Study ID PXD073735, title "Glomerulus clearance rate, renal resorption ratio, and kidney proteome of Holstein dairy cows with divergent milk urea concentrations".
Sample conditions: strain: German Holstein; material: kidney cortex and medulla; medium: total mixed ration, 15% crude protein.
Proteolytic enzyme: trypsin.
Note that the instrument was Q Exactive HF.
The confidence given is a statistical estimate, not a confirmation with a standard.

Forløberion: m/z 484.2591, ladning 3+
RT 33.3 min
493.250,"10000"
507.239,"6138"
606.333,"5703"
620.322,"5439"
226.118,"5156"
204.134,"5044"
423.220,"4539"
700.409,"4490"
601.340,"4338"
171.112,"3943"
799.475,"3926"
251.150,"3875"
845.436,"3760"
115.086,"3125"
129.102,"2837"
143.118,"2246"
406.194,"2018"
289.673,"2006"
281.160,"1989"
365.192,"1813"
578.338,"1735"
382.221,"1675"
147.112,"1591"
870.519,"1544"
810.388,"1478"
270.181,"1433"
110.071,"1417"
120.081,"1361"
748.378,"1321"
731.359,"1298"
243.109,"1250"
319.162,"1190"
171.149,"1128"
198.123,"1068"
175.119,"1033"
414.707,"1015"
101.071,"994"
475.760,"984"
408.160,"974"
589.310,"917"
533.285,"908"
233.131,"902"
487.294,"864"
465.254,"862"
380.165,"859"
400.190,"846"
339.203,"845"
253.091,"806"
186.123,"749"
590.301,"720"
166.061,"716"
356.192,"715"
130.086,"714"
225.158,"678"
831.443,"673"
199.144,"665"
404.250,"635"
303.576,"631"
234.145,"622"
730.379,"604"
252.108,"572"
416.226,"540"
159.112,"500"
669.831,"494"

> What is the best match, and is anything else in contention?
IHNQIPQITSDGK
Estimated confidence: 0.99

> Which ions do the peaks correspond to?
- y1, 147.11
- y2, 204.13
- y3, 319.16
- y4, 406.19
- y5, 507.24
- y6, 620.32
- y7, 748.38
- y8, 845.44
- y8++, 423.22
- b2, 251.15
- b3, 365.19
- b4, 493.25
- b5, 606.33
- b7, 831.44
- b7++, 416.23
- y1-H2O, 129.10
- y1-NH3, 130.09
- y2-H2O, 186.12
- y7-NH3, 731.36
- y8-NH3++, 414.71
- b5-NH3, 589.31
- a4, 465.25
- a5, 578.34
- int. PQ-CO, 198.12
- int. PQ, 226.12
- int. NQ, 243.11
- int. HN, 252.11
- int. QIP, 339.20
- int. NQI, 356.19
- int. HNQ, 380.17
- imm Q, 101.07
- imm H, 110.07

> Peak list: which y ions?
y1, y2, y3, y4, y5, y6, y7 and y8.

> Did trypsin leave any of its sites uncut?
No site was missed.